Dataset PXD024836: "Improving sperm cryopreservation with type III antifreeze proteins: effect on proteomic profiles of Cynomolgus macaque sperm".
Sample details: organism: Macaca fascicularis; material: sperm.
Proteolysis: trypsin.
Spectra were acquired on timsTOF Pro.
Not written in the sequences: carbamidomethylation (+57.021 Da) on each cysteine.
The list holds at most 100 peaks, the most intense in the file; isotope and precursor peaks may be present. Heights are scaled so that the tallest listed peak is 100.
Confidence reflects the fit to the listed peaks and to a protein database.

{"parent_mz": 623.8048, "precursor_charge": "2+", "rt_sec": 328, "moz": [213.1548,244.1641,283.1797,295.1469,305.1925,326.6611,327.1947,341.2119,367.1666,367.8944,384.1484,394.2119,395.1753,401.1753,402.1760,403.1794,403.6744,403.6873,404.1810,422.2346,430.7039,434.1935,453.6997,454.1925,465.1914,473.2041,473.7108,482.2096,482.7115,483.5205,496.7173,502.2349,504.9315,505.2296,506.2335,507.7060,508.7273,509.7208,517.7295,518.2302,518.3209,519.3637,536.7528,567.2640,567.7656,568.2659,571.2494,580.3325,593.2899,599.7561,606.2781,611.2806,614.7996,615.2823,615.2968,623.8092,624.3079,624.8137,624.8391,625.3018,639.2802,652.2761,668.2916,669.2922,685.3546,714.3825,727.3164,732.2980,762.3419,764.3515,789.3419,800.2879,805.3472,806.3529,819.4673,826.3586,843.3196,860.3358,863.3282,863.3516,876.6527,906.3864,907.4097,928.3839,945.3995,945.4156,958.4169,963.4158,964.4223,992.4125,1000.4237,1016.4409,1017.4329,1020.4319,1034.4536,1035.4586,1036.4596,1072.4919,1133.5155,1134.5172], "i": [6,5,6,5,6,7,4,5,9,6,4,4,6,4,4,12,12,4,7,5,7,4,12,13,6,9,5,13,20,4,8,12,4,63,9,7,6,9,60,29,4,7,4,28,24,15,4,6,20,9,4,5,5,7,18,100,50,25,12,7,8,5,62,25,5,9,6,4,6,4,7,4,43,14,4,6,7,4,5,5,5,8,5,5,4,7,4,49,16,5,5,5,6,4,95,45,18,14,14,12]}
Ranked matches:
  IVAGTHYSQDR	0.99
Elemental formula: C53H83N17O18
Error: -12.1 ppm
Intensity explained: 57%
Backbone bonds with an ion: 8 of 10
Neutral mass: 1245.595 Da
Order not shown by the fragments: S8-D10
Fragment ions:
ion	m/z
y9	1034.4536
y4	505.2296
y5	668.2916
y9²⁺	517.7295
y8	963.4158
y9 iso1	1035.4586
y6	805.3472
y9²⁺ iso1	518.2302
y10²⁺	567.2640
y5 iso1	669.2922
y10²⁺ iso1	567.7656
y9 iso2	1036.4596
p-NH3²⁺	615.2968
y8 iso1	964.4223
y10²⁺ iso2	568.2659
y6 iso1	806.3529
b10	1072.4919
y10	1133.5155
y8²⁺	482.2096
y10 iso1	1134.5172
y7²⁺	453.6997
y6²⁺	403.1794
internal AGTH	367.1666
y8-H2O²⁺	473.2041
y4 iso1	506.2335
y7	906.3864
y8-H2O	945.4156
b2	213.1548
y9-H2O²⁺	508.7273
y9-NH3	1017.4329
b4	341.2119
y9-H2O	1016.4409
p-H2O²⁺	614.7996
b10²⁺	536.7528
y3-NH3	401.1753